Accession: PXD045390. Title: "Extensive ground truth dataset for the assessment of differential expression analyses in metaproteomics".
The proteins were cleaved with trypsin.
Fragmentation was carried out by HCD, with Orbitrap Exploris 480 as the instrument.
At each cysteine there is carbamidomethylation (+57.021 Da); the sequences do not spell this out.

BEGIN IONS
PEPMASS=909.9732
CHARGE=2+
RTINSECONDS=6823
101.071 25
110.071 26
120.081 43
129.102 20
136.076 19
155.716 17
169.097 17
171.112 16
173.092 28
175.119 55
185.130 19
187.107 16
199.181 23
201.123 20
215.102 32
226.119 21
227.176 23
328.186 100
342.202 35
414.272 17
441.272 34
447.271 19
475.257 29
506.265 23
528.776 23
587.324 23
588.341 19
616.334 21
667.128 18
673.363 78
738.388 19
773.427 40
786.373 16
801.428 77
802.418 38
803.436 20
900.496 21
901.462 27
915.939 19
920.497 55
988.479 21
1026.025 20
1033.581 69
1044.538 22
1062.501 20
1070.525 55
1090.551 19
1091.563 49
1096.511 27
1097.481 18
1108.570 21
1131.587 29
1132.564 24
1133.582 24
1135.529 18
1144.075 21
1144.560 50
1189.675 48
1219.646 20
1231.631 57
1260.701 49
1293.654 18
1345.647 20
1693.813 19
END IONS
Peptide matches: {"TAEEGAAGVLFSVGGALNR": "high"}
Chemical formula: C78H127N23O27 | Calculated monoisotopic mass: 1817.9272 Da | Explained intensity: 23% | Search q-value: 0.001
Identified fragments:
| m/z | ion |
|---|---|
| 1033.581 | y(10) |
| 175.119 | y(1) |
| 920.497 | y(9) |
| 1260.701 | y(13) |
| 1189.675 | y(12) |
| 120.081 | imm(F) |
| 773.427 | y(8) |
| 173.092 | b(2) |
| 901.462 | parent-NH3++ |
| 587.324 | y(6) |
| 786.373 | b(9) |